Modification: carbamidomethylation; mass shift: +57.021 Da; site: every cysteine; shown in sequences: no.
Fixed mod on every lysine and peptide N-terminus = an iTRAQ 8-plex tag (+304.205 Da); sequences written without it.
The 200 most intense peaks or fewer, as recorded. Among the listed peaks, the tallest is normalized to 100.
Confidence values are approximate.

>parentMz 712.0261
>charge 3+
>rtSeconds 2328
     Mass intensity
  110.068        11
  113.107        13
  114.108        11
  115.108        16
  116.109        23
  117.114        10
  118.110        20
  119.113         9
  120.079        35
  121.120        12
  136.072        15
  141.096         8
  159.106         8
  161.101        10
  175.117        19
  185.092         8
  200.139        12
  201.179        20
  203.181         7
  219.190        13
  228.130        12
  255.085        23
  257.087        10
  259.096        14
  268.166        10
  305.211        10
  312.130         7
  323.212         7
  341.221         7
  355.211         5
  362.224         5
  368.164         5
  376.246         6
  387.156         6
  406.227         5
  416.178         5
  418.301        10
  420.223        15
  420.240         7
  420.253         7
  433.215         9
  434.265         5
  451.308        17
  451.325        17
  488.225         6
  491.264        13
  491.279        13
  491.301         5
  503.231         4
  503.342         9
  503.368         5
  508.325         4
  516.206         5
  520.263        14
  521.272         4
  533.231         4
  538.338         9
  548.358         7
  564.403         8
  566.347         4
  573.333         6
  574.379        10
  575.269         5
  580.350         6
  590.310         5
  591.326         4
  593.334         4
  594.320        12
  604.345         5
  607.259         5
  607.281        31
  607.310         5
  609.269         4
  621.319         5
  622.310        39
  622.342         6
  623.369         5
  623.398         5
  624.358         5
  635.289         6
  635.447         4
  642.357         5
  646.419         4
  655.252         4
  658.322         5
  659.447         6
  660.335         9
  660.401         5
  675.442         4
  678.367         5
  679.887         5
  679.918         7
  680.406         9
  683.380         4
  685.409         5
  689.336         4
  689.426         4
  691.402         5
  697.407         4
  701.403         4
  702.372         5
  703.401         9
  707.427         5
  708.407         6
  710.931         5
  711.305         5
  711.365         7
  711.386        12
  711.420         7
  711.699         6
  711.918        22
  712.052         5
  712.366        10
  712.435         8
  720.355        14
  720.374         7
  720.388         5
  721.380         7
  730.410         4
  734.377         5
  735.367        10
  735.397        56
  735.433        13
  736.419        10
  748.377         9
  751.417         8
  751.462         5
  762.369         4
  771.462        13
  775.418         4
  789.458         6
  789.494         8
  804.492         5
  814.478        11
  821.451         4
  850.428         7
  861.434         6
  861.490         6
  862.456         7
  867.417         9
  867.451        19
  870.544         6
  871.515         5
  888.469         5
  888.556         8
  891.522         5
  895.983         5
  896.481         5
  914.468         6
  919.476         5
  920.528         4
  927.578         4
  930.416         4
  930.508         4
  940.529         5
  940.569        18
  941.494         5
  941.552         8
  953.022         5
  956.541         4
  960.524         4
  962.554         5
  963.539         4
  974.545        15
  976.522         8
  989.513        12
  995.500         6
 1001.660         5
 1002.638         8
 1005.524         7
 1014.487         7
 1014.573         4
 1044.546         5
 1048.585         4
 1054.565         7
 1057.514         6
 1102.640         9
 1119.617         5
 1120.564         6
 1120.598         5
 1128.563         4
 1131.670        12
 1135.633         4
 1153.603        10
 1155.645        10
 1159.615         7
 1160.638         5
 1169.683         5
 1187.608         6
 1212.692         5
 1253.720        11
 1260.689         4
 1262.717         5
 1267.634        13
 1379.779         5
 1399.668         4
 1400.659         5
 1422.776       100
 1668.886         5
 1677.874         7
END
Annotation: 175.117 y1 +R | 433.215 y4 +GSN | 607.281 y6 +SS | 720.355 y7 +L | 867.417 y8 +F | 1014.487 y9 +F | 1399.668 y13 | 420.240 b1 +D | 491.279 b2 +A | 622.310 b3 +M | 735.397 b4 +L | 919.476 b6 +PS | 1120.564 b8 +SN | 1267.634 b9 +F | 748.377 y14-NH3²⁺ | 594.320 a3 | 533.231 internal PSSNF | 305.211 cleaved tag | 113.107 reporter ion | 114.108 reporter ion | 115.108 reporter ion | 116.109 reporter ion | 117.114 reporter ion | 118.110 reporter ion | 119.113 reporter ion | 121.120 reporter ion | 1400.659 y13+i
Interpretation: DAMLPSSNFFLSSGSNR
Estimated confidence: very strong
Alternatives: none
Modified residues: only the fixed ones
Elemental formula: C85[13C]7H144N25[15N]O30S
Monoisotopic mass: 2133.0468 Da
Backbone bonds with an ion: 11 of 16
Precursor neutral mass: 2133.056 Da

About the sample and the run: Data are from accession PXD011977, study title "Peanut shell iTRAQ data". Sampled organism(s): Arachis hypogaea. Sample details: run type: fraction series; material: shell; extract: high-pH reversed-phase peptide fraction; itraq channels: mixed treatment conditions. The digestion used trypsin. These spectra were measured on TripleTOF 5600.